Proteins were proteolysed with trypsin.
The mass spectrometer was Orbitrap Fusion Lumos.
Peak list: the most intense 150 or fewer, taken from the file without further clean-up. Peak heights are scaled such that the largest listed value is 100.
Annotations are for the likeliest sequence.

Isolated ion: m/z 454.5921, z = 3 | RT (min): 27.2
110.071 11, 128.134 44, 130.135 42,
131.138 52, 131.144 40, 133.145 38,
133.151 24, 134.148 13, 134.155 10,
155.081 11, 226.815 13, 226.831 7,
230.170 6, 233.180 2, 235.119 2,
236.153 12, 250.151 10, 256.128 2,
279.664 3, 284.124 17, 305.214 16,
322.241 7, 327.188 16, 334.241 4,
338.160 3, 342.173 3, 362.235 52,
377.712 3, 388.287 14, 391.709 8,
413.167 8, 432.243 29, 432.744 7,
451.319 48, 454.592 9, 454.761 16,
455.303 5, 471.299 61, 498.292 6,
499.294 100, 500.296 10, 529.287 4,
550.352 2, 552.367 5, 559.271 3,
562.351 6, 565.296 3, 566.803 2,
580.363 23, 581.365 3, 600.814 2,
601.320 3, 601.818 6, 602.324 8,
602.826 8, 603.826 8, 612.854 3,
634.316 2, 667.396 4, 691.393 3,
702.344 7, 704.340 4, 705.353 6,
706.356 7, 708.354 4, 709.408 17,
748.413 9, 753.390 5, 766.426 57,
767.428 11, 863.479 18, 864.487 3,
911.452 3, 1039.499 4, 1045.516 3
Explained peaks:
451.319: y1
580.363: y2
709.408: y3
766.426: y4
863.479: y5
432.243: y5^2
362.235: b1
499.294: b2
250.151: b2^2
327.188: b4^2
391.709: b5^2
911.452: b6
562.351: y2-18
691.393: y3-18
748.413: y4-18
334.241: a1
471.299: a2
454.592: prec^3
155.081: internal-PG
235.119: internal-HP
284.124: internal-PGE
413.167: internal-PGEE
110.071: immonium H
305.214: intact tag
128.134: reporter ion
130.135: reporter ion
131.138: reporter ion
131.144: reporter ion
133.145: reporter ion
133.151: reporter ion
134.148: reporter ion
134.155: reporter ion
432.744: y5^2 13C
500.296: b2 13C
581.365: y2 13C
767.428: y4 13C
864.487: y5 13C
Sequence: [+304.2071]-GHPGEEK[+304.2071]
Reliability: confident
Other contenders: none
Formula: C47[13C]14H98N12[15N]4O18; Mass error: -3.8 ppm; Explained intensity: 80%; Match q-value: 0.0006; Measured neutral mass: 1360.754 Da; Residues the ladder does not order: none